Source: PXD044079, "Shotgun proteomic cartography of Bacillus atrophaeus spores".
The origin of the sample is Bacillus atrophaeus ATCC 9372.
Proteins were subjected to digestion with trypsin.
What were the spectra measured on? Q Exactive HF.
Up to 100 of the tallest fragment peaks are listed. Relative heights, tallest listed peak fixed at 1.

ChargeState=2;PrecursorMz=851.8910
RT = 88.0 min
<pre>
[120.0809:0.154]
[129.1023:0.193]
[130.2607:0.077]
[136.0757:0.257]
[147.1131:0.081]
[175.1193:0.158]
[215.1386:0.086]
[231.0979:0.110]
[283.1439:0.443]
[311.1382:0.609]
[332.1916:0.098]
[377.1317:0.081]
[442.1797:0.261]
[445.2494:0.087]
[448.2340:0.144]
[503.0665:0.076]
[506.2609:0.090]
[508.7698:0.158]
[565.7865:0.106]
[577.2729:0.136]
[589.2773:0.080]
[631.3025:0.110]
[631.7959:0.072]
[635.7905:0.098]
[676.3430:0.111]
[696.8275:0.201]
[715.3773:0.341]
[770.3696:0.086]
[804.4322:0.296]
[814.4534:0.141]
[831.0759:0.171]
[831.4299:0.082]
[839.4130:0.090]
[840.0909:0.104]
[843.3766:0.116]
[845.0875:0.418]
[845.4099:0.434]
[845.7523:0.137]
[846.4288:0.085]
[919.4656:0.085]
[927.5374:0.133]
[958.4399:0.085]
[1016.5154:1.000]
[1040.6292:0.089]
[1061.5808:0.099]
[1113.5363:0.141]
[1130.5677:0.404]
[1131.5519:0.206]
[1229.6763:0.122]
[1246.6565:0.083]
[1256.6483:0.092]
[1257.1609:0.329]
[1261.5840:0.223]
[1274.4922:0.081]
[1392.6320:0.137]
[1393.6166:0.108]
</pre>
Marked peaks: Imm-F = 120.0809, Imm-Y = 136.0757, y(1) = 175.1193, a(2) = 283.1439, b(2) = 311.1382, int. MMN = 377.1317, b(3) = 442.1797, y(4) = 448.2340, y(9)^2 = 508.7698, y(10)^2 = 565.7865, y(5) = 577.2729, y(11)^2 = 631.3025, y(6) = 676.3430, y(12)^2 = 696.8275, y(13)^2 = 770.3696, y(7) = 804.4322, parent-NH3^2 = 843.3766, y(8) = 919.4656, y(9) = 1016.5154, y(10)-NH3 = 1113.5363, y(10) = 1130.5677, y(11) = 1261.5840, y(12) = 1392.6320
Proposed peptide: YFMMNPDKVEAAMR
Est. probability: 0.99
Mods: none; Molecular formula: C74H115N19O21S3; Calculated monoisotopic mass: 1701.7677 Da; Mass error: -0.2 ppm; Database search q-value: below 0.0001; Neutral mass: 1701.767 Da; Residues the ladder does not order: A11-M13